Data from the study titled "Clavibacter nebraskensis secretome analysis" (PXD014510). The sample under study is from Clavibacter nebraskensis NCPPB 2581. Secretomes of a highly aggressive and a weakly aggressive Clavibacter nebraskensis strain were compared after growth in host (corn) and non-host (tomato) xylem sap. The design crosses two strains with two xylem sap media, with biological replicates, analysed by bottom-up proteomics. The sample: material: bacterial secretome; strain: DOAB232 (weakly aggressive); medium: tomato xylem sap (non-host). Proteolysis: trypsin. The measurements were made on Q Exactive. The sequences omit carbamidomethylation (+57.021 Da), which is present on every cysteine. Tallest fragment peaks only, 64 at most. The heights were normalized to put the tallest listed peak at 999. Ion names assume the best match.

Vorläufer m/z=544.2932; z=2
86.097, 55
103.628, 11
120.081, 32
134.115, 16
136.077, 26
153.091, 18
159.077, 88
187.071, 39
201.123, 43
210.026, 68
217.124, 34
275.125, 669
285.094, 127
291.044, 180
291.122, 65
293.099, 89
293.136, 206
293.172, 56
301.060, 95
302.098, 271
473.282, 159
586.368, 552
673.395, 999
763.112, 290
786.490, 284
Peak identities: 473.28 (y4); 586.37 (y5 +L); 673.40 (y6 +S); 786.49 (y7 +L); 187.07 (b2 +DA); 302.10 (b3 +D); 159.08 (a2); 201.12 (int. LS); 86.10 (immonium L/I)
Leading candidate: DADLSLIQGR (98%)
Explained intensity: 56% | Bonds covered: 5 of 9 | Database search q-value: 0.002 | Protein match: Ketol-acid reductoisomerase (NADP(+)) (ilvC, A0AAI8ZHH5) | Location: 9-18 | Taxon: Clavibacter nebraskensis | Order taken from the database: D1-A2, I7-R10